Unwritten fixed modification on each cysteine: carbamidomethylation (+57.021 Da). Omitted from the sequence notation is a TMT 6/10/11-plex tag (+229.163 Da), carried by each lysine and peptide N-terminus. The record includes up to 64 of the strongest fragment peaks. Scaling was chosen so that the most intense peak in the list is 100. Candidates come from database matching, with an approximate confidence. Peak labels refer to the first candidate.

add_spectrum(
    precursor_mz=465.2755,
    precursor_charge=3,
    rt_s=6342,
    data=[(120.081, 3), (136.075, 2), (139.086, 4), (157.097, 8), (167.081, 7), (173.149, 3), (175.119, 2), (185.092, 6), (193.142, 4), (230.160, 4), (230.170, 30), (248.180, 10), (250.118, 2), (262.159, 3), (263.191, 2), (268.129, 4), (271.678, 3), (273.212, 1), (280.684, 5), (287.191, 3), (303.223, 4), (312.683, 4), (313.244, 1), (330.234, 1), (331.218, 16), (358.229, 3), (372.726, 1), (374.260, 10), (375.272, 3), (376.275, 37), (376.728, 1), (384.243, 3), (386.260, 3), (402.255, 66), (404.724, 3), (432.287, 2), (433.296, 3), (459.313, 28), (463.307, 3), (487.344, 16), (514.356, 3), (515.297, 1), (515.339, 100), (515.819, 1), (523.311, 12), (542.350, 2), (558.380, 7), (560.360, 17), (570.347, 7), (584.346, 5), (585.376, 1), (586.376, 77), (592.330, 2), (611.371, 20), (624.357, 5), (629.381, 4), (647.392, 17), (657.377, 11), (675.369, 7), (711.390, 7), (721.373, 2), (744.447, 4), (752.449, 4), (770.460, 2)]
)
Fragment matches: y1 = 376.275; y2 = 523.311; y2(2+) = 262.159; y3 = 624.357; y3(2+) = 312.683; y4 = 711.390; y5(2+) = 404.724; b1 = 331.218; b2 = 402.255; b3 = 515.339; b4 = 586.376; b6 = 770.460; y2-64 = 459.313; y2-64(2+) = 230.160; y3-64 = 560.360; y3-64(2+) = 280.684; y4-64 = 647.392; y5-64 = 744.447; y5-64(2+) = 372.726; b2-18 = 384.243; b6-18 = 752.449; a1 = 303.223; a2 = 374.260; a3 = 487.344; a4 = 558.380; int(PS-28) = 157.097; int(PS-18) = 167.081; int(PS) = 185.092; tag ion = 230.170
Possible peptides:
1. TALAPSTM[+15.9949]K 99%
Theoretical neutral mass: 1392.8052 Da
Residues whose order the peaks leave open: none

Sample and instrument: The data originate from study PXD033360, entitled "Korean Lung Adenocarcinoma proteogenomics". The sample material stems from Homo sapiens. The sample: material: lung tissue; clinical group: never-smoker lung adenocarcinoma without EGFR or ALK alteration; extract: tryptic peptides, high-pH reversed-phase fraction, global proteome; fraction: 11. The proteins had been digested by trypsin. Tandem mass spectra were obtained on Q Exactive by means of HCD fragmentation.